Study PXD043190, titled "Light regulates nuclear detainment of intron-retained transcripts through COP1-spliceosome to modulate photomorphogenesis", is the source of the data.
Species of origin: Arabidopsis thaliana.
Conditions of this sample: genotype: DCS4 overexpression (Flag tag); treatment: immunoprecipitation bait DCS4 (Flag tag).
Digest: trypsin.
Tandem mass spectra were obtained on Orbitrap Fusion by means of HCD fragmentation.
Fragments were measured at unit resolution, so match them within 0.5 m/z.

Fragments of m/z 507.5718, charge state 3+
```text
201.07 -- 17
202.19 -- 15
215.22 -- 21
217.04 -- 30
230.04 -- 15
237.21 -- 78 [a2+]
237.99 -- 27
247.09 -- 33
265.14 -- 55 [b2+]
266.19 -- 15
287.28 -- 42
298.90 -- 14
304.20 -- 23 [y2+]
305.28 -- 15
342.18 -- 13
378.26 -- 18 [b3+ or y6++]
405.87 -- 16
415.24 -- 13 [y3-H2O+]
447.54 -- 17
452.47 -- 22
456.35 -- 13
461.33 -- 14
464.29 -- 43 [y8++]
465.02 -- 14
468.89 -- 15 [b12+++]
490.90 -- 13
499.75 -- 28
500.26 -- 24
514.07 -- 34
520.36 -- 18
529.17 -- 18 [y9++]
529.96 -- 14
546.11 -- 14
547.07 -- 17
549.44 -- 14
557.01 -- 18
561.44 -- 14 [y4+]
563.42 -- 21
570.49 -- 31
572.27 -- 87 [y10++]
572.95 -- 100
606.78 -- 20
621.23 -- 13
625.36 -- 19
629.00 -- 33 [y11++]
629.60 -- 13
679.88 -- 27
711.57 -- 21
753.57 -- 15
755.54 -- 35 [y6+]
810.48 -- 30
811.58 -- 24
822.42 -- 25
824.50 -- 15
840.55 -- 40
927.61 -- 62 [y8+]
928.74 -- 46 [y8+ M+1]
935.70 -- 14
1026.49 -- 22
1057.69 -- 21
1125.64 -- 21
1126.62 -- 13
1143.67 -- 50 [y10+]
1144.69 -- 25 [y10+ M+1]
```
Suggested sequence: YTISEGDGHKEWV, 99%
Mods: none
Theoretical neutral mass: 1519.6943 Da
Explained intensity: 37%
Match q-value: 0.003